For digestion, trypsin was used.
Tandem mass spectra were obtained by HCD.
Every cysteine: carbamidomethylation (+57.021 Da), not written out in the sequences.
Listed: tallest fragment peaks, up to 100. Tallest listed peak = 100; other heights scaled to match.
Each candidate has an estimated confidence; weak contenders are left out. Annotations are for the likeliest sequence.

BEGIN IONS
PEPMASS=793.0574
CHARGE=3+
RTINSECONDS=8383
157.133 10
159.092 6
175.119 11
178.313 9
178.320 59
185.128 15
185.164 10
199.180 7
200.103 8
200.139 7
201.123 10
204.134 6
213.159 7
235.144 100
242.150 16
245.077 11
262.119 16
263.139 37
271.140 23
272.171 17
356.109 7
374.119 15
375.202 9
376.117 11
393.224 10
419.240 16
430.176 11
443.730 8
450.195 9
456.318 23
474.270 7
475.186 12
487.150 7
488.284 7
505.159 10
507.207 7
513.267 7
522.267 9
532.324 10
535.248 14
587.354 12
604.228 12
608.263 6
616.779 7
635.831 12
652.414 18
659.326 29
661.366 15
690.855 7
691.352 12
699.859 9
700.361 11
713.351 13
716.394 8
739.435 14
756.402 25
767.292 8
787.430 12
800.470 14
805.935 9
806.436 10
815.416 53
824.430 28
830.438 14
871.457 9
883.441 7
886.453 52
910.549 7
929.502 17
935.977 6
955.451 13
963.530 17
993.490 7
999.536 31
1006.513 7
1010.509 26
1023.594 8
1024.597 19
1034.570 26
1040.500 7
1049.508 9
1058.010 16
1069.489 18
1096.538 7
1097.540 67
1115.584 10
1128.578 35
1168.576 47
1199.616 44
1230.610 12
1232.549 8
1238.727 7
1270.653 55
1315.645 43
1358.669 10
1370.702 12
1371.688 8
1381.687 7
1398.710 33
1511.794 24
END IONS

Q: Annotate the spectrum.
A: 157.133 [int. LA-CO] | 175.119 [y1] | 185.128 [int. LA] | 185.164 [int. VL-CO] | 200.103 [int. QA] | 213.159 [int. VL] | 235.144 [a2] | 242.150 [int. LQ] | 245.077 [int. ED] | 263.139 [b2] | 271.140 [int. QAA] | 356.109 [int. EDE-H2O] | 374.119 [int. EDE] | 376.117 [int. DEM] | 393.224 [y3] | 443.730 [y8^2] | 475.186 [int. DEMV] | 505.159 [int. EDEM] | 507.207 [b4] | 522.267 [y4] | 635.831 [y12^2] | 659.326 [y5] | 690.855 [y13-H2O^2] | 691.352 [y13-NH3^2] | 699.859 [y13^2] | 700.361 [y13^2+i] | 756.402 [y14^2] | 767.292 [b6] | 805.935 [y15^2] | 806.436 [y15^2+i] | 815.416 [y7] | 871.457 [y16^2] | 886.453 [y8] | 935.977 [y17^2] | 993.490 [y18^2] | 999.536 [y9] | 1058.010 [y19^2] | 1128.578 [y10] | 1199.616 [y11] | 1232.549 [b11-NH3] | 1270.653 [y12] | 1381.687 [y13-NH3] | 1398.710 [y13] | 1511.794 [y14]

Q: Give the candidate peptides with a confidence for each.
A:
#1 YVEDEMVLQAAELAGVHEFAR: 99%

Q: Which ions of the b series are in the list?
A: b2, b4 and b6.